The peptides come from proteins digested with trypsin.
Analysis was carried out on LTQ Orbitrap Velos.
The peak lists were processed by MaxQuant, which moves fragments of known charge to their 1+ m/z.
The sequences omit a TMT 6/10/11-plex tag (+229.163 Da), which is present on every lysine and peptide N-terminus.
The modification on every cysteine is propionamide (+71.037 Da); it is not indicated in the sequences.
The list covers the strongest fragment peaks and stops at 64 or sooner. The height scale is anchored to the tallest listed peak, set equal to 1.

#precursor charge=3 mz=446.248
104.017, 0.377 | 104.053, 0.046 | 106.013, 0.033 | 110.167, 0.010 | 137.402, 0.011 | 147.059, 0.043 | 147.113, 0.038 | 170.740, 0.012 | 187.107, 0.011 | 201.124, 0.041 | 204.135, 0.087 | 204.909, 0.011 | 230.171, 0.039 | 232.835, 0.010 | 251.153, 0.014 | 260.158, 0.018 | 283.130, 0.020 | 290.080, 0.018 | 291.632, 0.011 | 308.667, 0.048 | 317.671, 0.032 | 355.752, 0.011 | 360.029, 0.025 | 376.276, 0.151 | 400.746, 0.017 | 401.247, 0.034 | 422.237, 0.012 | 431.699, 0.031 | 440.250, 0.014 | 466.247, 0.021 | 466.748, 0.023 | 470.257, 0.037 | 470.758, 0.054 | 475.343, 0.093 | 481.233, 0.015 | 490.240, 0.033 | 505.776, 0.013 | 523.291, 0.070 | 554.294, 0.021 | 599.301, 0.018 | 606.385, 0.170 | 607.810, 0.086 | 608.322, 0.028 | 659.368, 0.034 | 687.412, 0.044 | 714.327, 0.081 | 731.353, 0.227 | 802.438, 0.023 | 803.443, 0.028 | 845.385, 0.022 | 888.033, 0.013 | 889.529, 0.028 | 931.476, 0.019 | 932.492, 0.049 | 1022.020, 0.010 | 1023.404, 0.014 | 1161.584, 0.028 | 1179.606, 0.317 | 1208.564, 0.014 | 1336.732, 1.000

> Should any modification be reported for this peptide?
The answer is no.

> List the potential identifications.
DRDDMVK (95%)

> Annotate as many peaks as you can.
104.053 (M immonium) | 230.171 (tag ion) | 251.153 (b2^2) | 308.667 (b3^2) | 376.276 (y1) | 431.699 (b5^2) | 440.250 (p-18^3) | 475.343 (y2) | 481.233 (b6^2) | 599.301 (b3-17) | 606.385 (y3) | 714.327 (b4-17) | 731.353 (b4) | 1336.732 (p)